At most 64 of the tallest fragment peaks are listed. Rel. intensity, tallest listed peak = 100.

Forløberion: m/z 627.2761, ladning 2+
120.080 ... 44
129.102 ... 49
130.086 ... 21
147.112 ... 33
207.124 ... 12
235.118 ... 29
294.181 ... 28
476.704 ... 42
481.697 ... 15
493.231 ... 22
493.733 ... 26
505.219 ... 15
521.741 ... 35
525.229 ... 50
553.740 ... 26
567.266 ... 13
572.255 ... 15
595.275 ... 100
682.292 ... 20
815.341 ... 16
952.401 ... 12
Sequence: FGPHQDM[Oxidation]MFK
Estimated probability: 55%
Other candidates: FGPHQDMM[Oxidation]FK (40%)
The doubt is over which residue is modified.
Source protein: Periplasmic chaperone Spy (spy, Q8XDZ4) | Precursor neutral mass: 1252.538 Da
Peak assignments for the leading candidate:
- imm. F, 120.080
- y1-H2O+, 129.102
- y1-NH3+, 130.086
- y1+, 147.112
- internal PH-CO, 207.124
- internal PH, 235.118
- y2+, 294.181
- y7++, 476.704
- y8-CH4SO++, 493.231
- y8-CH4SO++ iso1, 493.733
- y9-CH4SO++, 521.741
- y8++, 525.229
- y9++, 553.740
- b5+, 567.266
- y4+, 572.255
- prec-CH4SO++, 595.275
- b6+, 682.292
- y6+, 815.341
- y7+, 952.401

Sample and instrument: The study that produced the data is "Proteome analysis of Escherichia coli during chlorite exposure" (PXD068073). Taxon: Escherichia coli. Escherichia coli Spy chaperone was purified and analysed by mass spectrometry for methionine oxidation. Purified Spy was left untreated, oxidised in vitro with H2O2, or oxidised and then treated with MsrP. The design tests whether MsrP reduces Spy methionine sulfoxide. The digesting enzyme was trypsin. The instrument used was Orbitrap Astral.